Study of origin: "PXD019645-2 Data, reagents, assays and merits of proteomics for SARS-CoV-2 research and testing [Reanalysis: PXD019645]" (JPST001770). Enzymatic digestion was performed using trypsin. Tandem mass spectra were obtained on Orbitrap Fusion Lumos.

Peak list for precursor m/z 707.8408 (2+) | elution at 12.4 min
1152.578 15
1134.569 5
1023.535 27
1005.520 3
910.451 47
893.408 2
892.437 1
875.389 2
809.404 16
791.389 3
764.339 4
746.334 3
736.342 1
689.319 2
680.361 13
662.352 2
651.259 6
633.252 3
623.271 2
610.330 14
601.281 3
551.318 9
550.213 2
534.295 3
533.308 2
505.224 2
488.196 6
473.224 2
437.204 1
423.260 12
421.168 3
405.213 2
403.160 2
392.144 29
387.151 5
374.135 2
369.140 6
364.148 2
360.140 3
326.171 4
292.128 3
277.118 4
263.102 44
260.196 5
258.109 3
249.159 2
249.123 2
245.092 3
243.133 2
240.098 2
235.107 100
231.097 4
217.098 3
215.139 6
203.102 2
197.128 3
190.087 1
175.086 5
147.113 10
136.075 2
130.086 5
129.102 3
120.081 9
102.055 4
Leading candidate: DFELTEEQYIK
Reliability: 99%
Mods: none; Formula: C64H95N13O23; Theoretical neutral mass: 1413.6664 Da; Precursor error: +0.5 ppm; Matched intensity: 87%; Bond coverage: 9 of 10; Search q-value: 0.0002
What each peak is: 102.055 (imm E), 120.081 (imm F), 129.102 (y1-H2O), 130.086 (y1-NH3), 136.075 (imm Y), 147.113 (y1), 197.128 (internal-LT-H2O), 203.102 (internal-TE-CO), 215.139 (internal-LT), 231.097 (internal-TE), 235.107 (a2), 240.098 (internal-EQ-H2O), 243.133 (internal-EL), 245.092 (b2-H2O), 249.123 (internal-FE-CO), 258.109 (internal-EQ), 260.196 (y2), 263.102 (b2), 277.118 (internal-FE), 292.128 (internal-QY), 360.140 (internal-TEE), 364.148 (a3), 369.140 (internal-EEQ-H2O), 374.135 (b3-H2O), 387.151 (internal-EEQ), 392.144 (b3), 405.213 (internal-QYI), 423.260 (y3), 473.224 (internal-ELTE), 488.196 (internal-TEEQ), 505.224 (b4), 533.308 (y4-H2O), 534.295 (y4-NH3), 550.213 (internal-EEQY), 551.318 (y4), 662.352 (y5-H2O), 680.361 (y5), 791.389 (y6-H2O), 809.404 (y6), 892.437 (y7-H2O), 910.451 (y7), 1005.520 (y8-H2O), 1023.535 (y8), 1134.569 (y9-H2O), 1152.578 (y9)